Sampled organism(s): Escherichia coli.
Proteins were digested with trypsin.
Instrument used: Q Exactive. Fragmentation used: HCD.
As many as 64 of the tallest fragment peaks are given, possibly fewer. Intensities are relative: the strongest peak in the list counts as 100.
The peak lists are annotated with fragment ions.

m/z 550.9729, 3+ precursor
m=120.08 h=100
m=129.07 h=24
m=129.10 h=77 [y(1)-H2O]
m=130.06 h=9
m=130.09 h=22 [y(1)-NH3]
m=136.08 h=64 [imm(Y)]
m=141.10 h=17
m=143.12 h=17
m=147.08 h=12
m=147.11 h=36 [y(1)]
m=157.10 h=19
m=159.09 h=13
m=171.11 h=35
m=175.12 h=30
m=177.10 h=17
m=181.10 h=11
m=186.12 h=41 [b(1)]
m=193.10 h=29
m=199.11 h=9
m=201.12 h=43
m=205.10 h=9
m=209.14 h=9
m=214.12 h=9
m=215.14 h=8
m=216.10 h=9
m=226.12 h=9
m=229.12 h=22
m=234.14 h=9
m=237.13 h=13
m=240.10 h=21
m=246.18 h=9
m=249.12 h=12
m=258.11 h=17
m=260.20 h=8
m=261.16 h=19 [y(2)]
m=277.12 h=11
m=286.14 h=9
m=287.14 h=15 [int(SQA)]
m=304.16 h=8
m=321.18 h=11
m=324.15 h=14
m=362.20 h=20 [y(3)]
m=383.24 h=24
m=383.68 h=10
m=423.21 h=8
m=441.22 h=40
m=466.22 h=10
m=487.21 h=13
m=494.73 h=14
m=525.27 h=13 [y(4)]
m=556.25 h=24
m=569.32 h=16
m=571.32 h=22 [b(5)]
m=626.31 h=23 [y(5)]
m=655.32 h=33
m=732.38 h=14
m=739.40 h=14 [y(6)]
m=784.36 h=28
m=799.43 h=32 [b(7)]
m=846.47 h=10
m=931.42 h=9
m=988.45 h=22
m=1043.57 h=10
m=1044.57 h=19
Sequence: (cam)-KVSQALDILTYTNK
Confidence: favoured, 80%
Also possible: K(cam)VSQALDILTYTNK [outside chance, 10%]
The site of the modification is ambiguous.
Species: Escherichia coli
Precursor neutral mass: 1649.897 Da